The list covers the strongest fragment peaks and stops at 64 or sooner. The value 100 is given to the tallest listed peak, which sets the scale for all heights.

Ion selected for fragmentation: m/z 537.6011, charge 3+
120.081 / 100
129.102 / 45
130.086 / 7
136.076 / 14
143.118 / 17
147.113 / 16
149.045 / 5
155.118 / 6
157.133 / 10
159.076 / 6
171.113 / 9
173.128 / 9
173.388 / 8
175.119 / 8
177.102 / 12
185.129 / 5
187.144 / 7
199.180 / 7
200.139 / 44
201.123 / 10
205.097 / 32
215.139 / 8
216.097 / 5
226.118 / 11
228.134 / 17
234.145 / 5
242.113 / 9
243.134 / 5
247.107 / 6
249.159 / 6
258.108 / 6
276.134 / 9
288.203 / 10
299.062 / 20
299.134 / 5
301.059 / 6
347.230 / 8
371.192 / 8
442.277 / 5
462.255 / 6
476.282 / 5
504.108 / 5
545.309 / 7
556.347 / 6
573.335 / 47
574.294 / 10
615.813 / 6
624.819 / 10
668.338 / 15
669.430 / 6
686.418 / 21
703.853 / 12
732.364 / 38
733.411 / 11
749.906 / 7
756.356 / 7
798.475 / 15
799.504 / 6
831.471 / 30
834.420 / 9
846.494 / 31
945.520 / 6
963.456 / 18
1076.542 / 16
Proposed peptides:
1) FGASTALEDEKDLSK (0.99)
Formula: C69H111N17O27 | Calculated mass: 1609.7835 Da | Error: -1.3 ppm | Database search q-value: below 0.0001 | Order not shown by the fragments: D9-K11
Matched peaks:
120.081  immonium F
129.102  y1-H2O
732.364  y14++
205.097  b2
963.456  y8
1076.542  y9
147.113  y1
668.338  y12++
177.102  a2
703.853  y13++
624.819  y11++
201.123  internal LS
574.294  y10++
157.133  internal AL-CO
834.420  y7
276.134  b3
173.128  internal LS-CO
347.230  y3
215.139  internal LE-CO
130.086  y1-NH3
615.813  y11-H2O++
159.076  internal AS
462.255  y4
234.145  y2
216.097  internal GAS
243.134  internal LE
185.129  internal AL

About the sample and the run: Recorded for this sample: organism: human gut microbiota; material: fecal microbes (stool). Proteins were subjected to digestion with trypsin. Instrument: Orbitrap Fusion; fragmentation: HCD.